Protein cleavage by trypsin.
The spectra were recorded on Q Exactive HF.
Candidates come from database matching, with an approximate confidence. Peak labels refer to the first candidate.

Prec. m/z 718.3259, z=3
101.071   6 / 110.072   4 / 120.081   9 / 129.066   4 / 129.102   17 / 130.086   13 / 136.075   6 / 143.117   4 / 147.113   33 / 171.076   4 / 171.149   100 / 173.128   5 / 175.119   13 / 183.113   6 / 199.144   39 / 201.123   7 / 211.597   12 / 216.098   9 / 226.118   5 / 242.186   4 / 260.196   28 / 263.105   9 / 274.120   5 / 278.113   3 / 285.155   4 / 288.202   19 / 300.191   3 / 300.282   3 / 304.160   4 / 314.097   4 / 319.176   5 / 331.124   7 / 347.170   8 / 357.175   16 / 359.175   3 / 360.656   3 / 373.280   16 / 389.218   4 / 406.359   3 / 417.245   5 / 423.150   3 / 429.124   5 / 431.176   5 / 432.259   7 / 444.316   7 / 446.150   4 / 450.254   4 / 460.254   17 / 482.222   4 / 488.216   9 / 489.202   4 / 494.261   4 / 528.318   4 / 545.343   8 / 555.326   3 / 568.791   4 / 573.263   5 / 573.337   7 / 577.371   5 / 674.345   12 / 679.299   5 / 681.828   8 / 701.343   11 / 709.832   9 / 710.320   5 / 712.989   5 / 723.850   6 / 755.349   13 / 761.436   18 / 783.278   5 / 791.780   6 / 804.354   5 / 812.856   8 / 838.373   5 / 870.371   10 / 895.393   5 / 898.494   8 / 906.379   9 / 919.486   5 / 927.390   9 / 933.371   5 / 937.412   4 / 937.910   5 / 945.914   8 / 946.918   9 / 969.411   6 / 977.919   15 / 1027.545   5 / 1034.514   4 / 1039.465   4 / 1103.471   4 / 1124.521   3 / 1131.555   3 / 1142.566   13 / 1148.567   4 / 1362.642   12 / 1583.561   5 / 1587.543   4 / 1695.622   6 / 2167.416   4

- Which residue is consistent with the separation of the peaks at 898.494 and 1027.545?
  The step is 129.051; glutamate (E) has residue mass 129.043 and matches it.

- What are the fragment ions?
  y1 +K 147.113, y2 +I 260.196, y3 +L 373.280, y4 +A 444.316, y7 +STE 761.436, y8 +H 898.494, y9 +E 1027.545, y10 +D 1142.566, y12 +GY 1362.642, y12++ 681.828, y13++ +M(ox) 755.349, y14++ +D 812.856, y15++ +D 870.371, y16++ +N 927.390, y17++ +T 977.919, b2 +VV 199.144, b3 +T 300.191, y1-H2O 129.102, y1-NH3 130.086, y2-H2O 242.186, y14-NH3++ 804.354, y15-CH4SO++ 838.373, y16-CH4SO++ 895.393, y17-CH4SO++ 945.914, y17-NH3++ 969.411, a2 171.149, VT-CO internal 173.128, VT-H2O internal 183.113, VT internal 201.123, TN internal 216.098, TND internal 331.124, TNDD internal 446.150, imm(H) 110.072, imm(Y) 136.075

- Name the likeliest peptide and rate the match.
  VVTNDDM(ox)GYDEHSTEALIK (high)

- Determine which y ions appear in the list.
  y1, y2, y3, y4, y7, y8, y9, y10, y12, y13, y14, y15, y16 and y17.

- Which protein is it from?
  Spectrin beta chain (LOC116290061, A0A6P8HCV3, Actinia tenebrosa), residues 804 to 822.

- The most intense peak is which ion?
  For m/z 171.149, the assignment is a2: the first 2 residues (VV), charge 1+, minus CO.